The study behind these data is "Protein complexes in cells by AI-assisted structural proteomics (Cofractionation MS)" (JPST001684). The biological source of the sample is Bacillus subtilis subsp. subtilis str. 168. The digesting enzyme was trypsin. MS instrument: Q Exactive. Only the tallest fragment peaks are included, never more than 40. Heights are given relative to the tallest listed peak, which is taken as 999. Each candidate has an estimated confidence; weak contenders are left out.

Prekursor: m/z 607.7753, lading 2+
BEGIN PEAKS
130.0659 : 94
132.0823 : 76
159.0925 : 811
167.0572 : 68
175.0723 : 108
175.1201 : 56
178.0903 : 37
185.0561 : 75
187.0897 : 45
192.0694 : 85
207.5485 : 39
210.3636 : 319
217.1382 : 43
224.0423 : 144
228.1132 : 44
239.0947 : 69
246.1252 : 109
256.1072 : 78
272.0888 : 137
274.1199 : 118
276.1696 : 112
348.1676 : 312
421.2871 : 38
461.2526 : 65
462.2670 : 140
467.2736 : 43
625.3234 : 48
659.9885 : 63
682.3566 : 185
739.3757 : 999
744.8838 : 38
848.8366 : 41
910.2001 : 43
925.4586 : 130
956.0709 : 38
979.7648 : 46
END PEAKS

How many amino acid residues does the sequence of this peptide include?
A total of 11 residues.

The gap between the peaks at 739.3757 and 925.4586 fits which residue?
Between the peaks lies a gap of 186.0829, matching tryptophan (W), for which the residue mass is 186.0793.

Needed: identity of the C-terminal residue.
R, arginine.

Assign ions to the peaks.
175.1201 is y1 +R, 276.1696 is y2 +T, 462.2670 is y4 +SV, 625.3234 is y5 +Y, 682.3566 is y6 +G, 739.3757 is y7 +G, 925.4586 is y8 +W, 185.0561 is b2-18, 272.0888 is b3-18, 175.0723 is a2, 246.1252 is int. SW-28, 256.1072 is int. SW-18, 274.1199 is int. SW, 159.0925 is immonium W

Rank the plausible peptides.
{"DSSWGGYSVTR": "99%"}

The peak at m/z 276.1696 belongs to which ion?
That's y2 at m/z 276.1696, in other words the last 2 residues (TR), charge 1+.